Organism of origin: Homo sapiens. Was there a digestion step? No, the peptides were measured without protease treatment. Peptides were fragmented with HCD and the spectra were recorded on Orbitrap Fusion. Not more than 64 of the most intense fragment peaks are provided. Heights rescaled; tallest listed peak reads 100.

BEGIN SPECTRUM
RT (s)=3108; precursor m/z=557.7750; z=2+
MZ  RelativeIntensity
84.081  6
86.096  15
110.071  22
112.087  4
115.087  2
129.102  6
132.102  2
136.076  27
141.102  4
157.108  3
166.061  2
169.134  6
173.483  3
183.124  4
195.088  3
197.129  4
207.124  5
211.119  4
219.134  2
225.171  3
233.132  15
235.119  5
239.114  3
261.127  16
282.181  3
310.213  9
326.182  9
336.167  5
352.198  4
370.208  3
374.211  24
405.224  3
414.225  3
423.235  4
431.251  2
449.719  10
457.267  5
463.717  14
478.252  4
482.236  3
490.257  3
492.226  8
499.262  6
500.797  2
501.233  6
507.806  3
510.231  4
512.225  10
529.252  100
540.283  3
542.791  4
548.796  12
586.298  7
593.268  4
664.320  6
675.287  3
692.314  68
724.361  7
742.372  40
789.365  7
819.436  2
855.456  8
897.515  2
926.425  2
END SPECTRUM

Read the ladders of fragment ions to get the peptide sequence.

The precursor sits at m/z 557.7750 with charge 2+, so the neutral mass is 1113.535 Da.

The y series goes from the C-terminus, and its starting value is water plus a proton (19.018):
y1 132.102: +113.084 = L/I
y3 326.182: +194.080 = a gap (could be G + H, in either order)
y4 423.235: +97.053 = P
y5 586.298: +163.063 = Y
Delta mass, final y ion to intact peptide (MH+): 528.24 = residues not identified by this step

Take a proton (1.007) as the start and read the b series from the N-terminus:
b(n) 414.225: +413.218 = residues not identified by this step
b(n) 529.252: +115.027 = D
b(n) 692.314: +163.062 = Y
b(n) 789.365: +97.051 = P
b(n) 926.425: +137.060 = H
From the last b ion to the whole peptide (MH+ - H2O): 170.11 = a gap (could be A + V, or G + L/I, in either order)

Given the precursor mass, the b ion at 926.425 and the y ion at 132.102 break bonds that are 57.02 apart: G

From these steps alone: <413.218>DYPHGL. Read L as L or I.

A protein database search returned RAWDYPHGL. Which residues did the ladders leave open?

Gap 413.218 -> RAW (413.218)
Its calculated mass is 1113.536 Da, and the precursor gives 1113.535.

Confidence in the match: 0.99
Annotated peaks: 86.096 [Imm-L/I], 110.071 [Imm-H], 112.087 [Imm-R-NH3], 132.102 [y1], 136.076 [Imm-Y], 195.088 [internal HG], 207.124 [internal PH-CO], 211.119 [b2-NH3], 235.119 [internal PH], 326.182 [y3], 405.224 [y4-H2O], 414.225 [b3], 423.235 [y4], 463.717 [b7²⁺], 492.226 [b8²⁺], 512.225 [b4-NH3], 529.252 [b4], 586.298 [y5], 664.320 [a5], 675.287 [b5-NH3], 692.314 [b5], 789.365 [b6], 926.425 [b7]